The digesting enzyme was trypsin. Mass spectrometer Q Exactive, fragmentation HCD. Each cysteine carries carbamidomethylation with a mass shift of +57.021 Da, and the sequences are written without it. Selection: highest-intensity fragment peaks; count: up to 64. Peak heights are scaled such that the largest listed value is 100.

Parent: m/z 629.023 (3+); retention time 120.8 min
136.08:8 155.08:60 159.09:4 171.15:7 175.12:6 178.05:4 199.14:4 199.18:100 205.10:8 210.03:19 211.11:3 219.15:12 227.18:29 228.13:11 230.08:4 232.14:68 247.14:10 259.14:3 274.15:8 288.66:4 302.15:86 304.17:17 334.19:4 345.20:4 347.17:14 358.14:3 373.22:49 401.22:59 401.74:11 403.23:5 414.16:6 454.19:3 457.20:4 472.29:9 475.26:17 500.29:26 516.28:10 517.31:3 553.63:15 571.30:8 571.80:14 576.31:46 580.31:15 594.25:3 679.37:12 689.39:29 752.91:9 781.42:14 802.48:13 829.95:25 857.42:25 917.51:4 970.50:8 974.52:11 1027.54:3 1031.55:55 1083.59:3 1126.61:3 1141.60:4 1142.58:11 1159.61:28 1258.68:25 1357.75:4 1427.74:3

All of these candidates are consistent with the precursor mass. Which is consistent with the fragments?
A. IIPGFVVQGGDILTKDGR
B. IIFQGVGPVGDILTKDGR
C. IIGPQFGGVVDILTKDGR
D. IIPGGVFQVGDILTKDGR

A fits best. Counting the matched b and y ions gives 24 for A, 15 for B, 15 for C and 17 for D.

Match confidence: almost certain, 99%
Annotation: internal-PG at 155.08 | internal-VV-CO at 171.15 | y1 at 175.12 | internal-VV at 199.14 | a2 at 199.18 | internal-GF at 205.10 | internal-FV-CO at 219.15 | b2 at 227.18 | internal-VQ at 228.13 | internal-GGD at 230.08 | y2 at 232.14 | internal-FV at 247.14 | y5++ at 288.66 | internal-PGF at 302.15 | internal-GFV at 304.17 | y6++ at 345.20 | y3 at 347.17 | internal-QGGD at 358.14 | internal-PGFV at 401.22 | y7++ at 401.74 | internal-GFVV at 403.23 | y4 at 475.26 | internal-PGFVV at 500.29 | y10++ at 516.28 | y16+++ at 553.63 | y11-H2O++ at 571.30 | y11-NH3++ at 571.80 | y5 at 576.31 | y11++ at 580.31 | y13++ at 679.37 | y6 at 689.39 | y14++ at 752.91 | y15++ at 781.42 | y7 at 802.48 | y16++ at 829.95 | y8 at 917.51 | y9 at 974.52 | y10 at 1031.55 | b11 at 1083.59 | y11-H2O at 1141.60 | y11-NH3 at 1142.58 | y11 at 1159.61 | y12 at 1258.68 | y13 at 1357.75